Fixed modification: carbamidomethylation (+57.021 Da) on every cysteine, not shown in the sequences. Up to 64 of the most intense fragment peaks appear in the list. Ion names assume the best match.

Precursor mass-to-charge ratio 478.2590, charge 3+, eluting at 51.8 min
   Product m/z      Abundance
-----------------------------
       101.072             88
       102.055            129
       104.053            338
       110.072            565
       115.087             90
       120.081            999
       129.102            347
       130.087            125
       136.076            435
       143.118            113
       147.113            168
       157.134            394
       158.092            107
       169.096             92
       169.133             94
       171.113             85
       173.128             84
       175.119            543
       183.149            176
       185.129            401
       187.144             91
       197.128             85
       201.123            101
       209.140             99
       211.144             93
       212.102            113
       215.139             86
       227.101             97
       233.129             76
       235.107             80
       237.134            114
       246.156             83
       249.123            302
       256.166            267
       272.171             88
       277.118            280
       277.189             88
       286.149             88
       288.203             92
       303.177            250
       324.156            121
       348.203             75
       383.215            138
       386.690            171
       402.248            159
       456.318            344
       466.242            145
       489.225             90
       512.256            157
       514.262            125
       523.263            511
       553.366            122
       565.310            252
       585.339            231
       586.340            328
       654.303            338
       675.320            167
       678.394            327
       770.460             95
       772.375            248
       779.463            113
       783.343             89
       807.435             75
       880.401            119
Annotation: 175.119 = y1, 523.263 = y5, 136.076 = Y immonium, 456.318 = b4, 104.053 = M immonium, 654.303 = y6, 303.177 = y3, 466.242 = y4, 102.055 = E immonium, 553.366 = b5, 324.156 = internal PPE, 880.401 = y8, 779.463 = b7, 158.092 = y1-NH3, 489.225 = y9++, 783.343 = y7, 277.189 = b5++, 286.149 = y3-NH3, 246.156 = y2
Peptide matches:
1) KLTIPPEMGYGAR	0.99
PTMs: none | Calculated monoisotopic mass: 1431.7544 Da | Mass error: +0.5 ppm | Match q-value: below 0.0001 | From protein: Peptidyl-prolyl cis-trans isomerase (MXAN_6849, Q1CXA7) | Location: 73-85 | Stretches of unproven order: K1-I4

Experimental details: This one is from Myxococcus xanthus DK 1622. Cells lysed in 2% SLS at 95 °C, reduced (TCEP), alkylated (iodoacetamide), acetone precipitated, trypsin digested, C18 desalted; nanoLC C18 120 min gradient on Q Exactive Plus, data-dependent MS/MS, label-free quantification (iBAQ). The sample: strain: DK1622 derivative. Protein digestion was performed with trypsin.